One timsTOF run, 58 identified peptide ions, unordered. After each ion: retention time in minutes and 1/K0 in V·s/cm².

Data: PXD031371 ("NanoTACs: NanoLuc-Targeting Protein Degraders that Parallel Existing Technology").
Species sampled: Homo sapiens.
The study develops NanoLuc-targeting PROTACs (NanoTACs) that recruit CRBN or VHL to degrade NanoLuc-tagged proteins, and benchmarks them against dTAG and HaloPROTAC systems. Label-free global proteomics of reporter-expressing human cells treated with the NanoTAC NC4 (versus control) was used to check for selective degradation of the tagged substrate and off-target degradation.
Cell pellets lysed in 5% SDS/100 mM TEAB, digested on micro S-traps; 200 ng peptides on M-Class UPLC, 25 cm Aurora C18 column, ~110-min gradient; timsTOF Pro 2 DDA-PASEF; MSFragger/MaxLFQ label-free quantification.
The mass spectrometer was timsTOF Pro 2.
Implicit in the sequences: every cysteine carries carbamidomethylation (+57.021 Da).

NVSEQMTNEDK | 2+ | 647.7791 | 34.4 min | 0.893
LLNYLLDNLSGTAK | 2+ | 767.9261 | 96.3 min | 1.029
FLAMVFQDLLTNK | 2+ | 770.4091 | 109.0 min | 1.016
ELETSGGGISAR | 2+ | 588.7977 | 40.8 min | 0.869
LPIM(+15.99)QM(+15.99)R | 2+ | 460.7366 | 58.2 min | 0.792
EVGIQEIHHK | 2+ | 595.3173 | 33.7 min | 0.891
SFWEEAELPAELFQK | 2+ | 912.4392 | 107.5 min | 1.085
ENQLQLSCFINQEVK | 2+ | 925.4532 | 91.9 min | 1.093
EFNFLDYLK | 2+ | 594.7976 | 105.0 min | 0.910
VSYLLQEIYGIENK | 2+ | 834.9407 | 99.9 min | 1.053
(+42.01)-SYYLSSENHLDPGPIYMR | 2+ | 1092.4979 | 94.4 min | 1.194
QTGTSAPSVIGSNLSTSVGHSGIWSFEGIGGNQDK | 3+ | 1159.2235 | 98.0 min | 1.133
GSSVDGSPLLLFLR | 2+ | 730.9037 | 106.9 min | 0.976
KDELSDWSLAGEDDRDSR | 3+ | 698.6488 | 63.9 min | 0.930
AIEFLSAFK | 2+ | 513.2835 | 91.7 min | 0.825
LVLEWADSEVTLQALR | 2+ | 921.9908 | 104.9 min | 1.091
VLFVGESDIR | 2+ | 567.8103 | 72.3 min | 0.897
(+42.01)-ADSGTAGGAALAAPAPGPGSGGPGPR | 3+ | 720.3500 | 69.8 min | 0.952
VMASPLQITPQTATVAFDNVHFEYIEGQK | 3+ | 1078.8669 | 104.9 min | 1.048
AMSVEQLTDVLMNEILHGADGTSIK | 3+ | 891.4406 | 117.3 min | 1.072
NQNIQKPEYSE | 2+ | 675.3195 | 39.6 min | 0.923
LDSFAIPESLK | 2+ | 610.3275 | 84.8 min | 0.893
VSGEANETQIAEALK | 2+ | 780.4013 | 64.8 min | 1.016
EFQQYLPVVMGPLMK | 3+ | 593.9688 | 105.3 min | 0.847
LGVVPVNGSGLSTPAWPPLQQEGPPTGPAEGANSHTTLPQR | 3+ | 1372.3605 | 95.9 min | 1.193
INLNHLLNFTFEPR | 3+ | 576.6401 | 99.5 min | 0.800
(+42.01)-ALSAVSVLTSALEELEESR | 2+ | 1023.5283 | 104.2 min | 1.163
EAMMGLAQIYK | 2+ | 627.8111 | 84.7 min | 0.929
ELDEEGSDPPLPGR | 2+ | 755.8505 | 58.9 min | 0.961
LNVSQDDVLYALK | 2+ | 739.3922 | 88.5 min | 1.033
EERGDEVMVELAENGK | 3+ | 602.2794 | 67.1 min | 0.860
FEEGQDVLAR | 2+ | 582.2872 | 53.9 min | 0.872
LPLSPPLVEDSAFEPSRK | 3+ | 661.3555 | 86.8 min | 0.906
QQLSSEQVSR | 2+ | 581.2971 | 33.8 min | 0.872
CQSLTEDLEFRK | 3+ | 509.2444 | 61.5 min | 0.786
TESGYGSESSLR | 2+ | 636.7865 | 38.7 min | 0.906
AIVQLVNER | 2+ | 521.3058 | 57.0 min | 0.846
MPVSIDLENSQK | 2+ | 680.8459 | 66.7 min | 0.952
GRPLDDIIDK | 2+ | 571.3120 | 54.2 min | 0.863
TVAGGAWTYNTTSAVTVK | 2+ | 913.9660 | 75.9 min | 1.084
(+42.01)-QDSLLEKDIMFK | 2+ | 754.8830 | 97.7 min | 1.003
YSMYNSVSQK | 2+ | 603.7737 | 43.4 min | 0.889
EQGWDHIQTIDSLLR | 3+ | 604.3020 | 93.2 min | 0.816
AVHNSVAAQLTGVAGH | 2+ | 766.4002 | 53.9 min | 1.004
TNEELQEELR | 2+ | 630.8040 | 50.1 min | 0.901
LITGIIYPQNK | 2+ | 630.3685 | 71.7 min | 0.917
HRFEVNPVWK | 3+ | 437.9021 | 54.0 min | 0.719
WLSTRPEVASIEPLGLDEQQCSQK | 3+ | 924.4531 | 89.1 min | 0.961
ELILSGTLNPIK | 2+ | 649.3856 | 87.9 min | 0.935
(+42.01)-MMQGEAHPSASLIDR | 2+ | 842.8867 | 73.2 min | 1.086
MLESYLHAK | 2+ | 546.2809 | 49.9 min | 0.886
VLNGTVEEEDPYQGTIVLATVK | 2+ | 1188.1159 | 92.6 min | 1.256
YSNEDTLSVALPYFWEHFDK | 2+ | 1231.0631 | 107.8 min | 1.256
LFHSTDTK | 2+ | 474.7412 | 12.2 min | 0.808
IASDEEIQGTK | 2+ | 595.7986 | 37.5 min | 0.874
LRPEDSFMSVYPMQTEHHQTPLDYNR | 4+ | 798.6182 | 83.3 min | 0.958
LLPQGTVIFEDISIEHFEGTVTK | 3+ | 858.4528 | 105.0 min | 0.960
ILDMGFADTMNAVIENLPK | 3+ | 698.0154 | 114.3 min | 0.936